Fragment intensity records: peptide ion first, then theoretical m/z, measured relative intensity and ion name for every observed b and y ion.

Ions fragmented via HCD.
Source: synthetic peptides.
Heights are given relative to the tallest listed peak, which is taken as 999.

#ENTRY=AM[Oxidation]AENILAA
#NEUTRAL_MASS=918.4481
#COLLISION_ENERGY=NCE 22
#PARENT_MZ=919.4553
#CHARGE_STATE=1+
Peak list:
219.080=21 "b2",
274.176=10 "y3",
290.117=21 "b3",
387.260=6 "y4",
419.159=68 "b4",
501.303=43 "y5",
533.202=142 "b5",
630.346=30 "y6",
646.286=999 "b6",
701.383=39 "y7",
759.371=846 "b7",
830.408=797 "b8",
848.418=6 "y8"

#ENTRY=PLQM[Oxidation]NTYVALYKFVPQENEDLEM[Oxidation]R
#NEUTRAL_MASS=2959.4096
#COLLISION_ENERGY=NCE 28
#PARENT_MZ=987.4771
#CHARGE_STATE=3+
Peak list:
175.119=56 "y1",
211.144=140 "b2",
339.203=218 "b3",
486.238=77 "b4",
564.281=78 "y4",
638.777=249 "y10^2+",
688.312=84 "y11^2+",
701.329=79 "b6",
793.408=267 "b13^2+",
842.942=86 "b14^2+",
963.460=149 "b8",
1034.498=206 "b9",
1130.551=184 "y18^2+",
1147.582=170 "b10",
1276.547=999 "y10",
1310.645=109 "b11",
1311.614=219 "y21^2+",
1375.616=99 "y11",
1522.684=87 "y12"

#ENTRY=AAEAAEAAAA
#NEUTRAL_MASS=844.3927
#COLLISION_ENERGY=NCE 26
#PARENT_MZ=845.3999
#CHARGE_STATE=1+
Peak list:
143.081=140 "b2",
272.124=371 "b3",
343.161=431 "b4",
414.198=578 "b5",
432.209=109 "y5",
543.241=612 "b6",
614.278=999 "b7",
685.315=998 "b8",
756.352=372 "b9"

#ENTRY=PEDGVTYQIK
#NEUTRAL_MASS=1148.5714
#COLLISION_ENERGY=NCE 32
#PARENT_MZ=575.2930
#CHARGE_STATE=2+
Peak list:
147.113=274 "y1",
227.103=641 "b2",
260.197=239 "y2",
342.130=405 "b3",
388.255=163 "y3",
399.151=140 "b4",
498.219=151 "b5",
551.319=183 "y4",
599.267=132 "b6",
652.366=423 "y5",
751.435=87 "y6",
762.330=71 "b7",
808.456=369 "y7",
890.389=107 "b8",
923.483=999 "y8",
1003.473=26 "b9",
1052.526=681 "y9"